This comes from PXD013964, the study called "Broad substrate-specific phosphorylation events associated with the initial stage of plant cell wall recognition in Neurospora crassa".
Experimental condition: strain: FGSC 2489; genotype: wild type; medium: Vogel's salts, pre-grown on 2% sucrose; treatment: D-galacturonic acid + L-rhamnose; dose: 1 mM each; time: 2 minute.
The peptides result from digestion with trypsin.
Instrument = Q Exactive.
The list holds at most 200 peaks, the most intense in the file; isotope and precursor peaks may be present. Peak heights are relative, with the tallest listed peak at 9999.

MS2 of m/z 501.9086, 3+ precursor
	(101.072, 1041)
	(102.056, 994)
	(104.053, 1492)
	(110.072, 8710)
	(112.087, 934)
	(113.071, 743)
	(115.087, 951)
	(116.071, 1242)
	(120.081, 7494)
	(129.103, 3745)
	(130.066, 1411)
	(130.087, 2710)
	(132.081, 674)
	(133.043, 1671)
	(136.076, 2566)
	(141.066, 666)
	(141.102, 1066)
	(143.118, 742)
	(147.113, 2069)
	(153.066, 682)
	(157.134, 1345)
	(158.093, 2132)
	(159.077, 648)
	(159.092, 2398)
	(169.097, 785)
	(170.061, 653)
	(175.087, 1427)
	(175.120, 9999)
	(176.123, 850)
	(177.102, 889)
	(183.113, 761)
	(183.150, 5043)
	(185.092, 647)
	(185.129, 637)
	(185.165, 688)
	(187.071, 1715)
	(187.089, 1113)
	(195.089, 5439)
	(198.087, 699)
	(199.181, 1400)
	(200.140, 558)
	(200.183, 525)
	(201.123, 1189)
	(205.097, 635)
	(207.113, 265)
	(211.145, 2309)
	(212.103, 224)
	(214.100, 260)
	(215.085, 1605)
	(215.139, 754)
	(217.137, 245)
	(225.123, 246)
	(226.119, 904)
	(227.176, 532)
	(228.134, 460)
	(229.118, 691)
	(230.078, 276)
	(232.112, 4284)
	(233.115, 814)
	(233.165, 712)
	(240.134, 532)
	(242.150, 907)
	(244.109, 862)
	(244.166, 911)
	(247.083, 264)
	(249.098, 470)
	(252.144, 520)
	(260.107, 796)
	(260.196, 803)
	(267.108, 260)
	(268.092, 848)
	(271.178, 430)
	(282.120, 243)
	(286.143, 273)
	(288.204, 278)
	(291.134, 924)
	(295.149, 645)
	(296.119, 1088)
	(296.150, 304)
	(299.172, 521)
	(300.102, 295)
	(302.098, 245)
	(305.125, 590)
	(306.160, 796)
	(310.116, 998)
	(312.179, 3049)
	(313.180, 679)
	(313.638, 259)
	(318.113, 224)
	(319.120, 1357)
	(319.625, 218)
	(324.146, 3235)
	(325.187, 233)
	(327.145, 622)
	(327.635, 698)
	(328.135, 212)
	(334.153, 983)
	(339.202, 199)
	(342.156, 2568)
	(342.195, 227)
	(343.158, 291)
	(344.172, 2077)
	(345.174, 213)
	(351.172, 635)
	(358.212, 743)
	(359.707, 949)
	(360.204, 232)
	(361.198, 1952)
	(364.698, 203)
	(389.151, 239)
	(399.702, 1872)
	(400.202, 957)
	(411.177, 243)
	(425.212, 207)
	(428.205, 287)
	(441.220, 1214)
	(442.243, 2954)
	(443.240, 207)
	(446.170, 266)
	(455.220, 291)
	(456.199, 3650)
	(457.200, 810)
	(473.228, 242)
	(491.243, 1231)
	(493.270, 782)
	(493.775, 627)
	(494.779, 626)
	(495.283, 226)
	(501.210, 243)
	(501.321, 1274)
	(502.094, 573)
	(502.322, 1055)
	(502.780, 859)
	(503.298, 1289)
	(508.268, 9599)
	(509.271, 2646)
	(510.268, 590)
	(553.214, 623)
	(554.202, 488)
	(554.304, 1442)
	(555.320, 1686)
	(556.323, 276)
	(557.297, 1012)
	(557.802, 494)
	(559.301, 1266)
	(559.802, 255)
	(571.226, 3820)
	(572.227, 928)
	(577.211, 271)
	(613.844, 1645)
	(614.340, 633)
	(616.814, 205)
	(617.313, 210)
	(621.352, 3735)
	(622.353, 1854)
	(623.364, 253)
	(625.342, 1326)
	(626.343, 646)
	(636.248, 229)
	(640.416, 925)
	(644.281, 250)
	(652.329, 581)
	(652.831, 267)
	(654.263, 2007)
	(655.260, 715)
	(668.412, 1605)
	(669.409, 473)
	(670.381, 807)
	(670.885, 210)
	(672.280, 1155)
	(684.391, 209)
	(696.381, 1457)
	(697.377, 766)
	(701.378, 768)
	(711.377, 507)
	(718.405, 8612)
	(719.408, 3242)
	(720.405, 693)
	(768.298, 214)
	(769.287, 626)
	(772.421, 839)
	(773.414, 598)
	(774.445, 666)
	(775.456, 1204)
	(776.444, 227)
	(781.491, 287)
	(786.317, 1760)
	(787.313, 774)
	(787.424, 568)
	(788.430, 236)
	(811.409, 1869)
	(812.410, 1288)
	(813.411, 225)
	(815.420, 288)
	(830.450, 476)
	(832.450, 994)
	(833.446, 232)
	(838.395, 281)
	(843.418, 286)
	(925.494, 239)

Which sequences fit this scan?
HGFNDTNPIFWR (high)

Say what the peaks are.
175.12 y1+ | 508.27 y3+ | 110.07 H immonium | 718.41 y5+ | 120.08 F immonium | 195.09 b2+ | 183.15 internal PI-CO | 571.23 b5+ | 621.35 y4+ | 456.20 b4+ | 719.41 y5+ isotope | 324.15 b3-H2O+ | 509.27 y3+ isotope | 342.16 b3+ | 159.09 W immonium | 211.15 internal PI | 158.09 y1-NH3+ | 344.17 y2-NH3+ | 654.26 b6-H2O+ | 361.20 y2+ | 622.35 y4+ isotope | 786.32 b7+ | 491.24 y3-NH3+ | 672.28 b6+ | 832.45 y6+ | 334.15 internal FW | 359.71 y5++ | 112.09 R-NH3 immonium | 572.23 b5+ isotope | 177.10 internal GF-CO | 176.12 y1+ isotope | 457.20 b4+ isotope | 306.16 internal FW-CO | 701.38 y5-NH3+ | 358.21 internal PIF | 327.64 b6-H2O++ | 720.41 y5+ 2nd isotope | 205.10 internal GF | 769.29 b7-NH3+ | 553.21 b5-H2O+ | 554.20 b5-NH3+ | 343.16 b3+ isotope | 815.42 y6-NH3+ | 428.21 a4+ | 230.08 internal ND | 644.28 a6+ | 325.19 internal NPI | 833.45 y6+ isotope | 212.10 internal NP | 768.30 b7-H2O+ | 345.17 y2-NH3+ isotope | 328.14 b6-H2O++ isotope

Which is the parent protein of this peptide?
Proteasome subunit beta (pcb-5, Q7SD84), residues 257 to 268.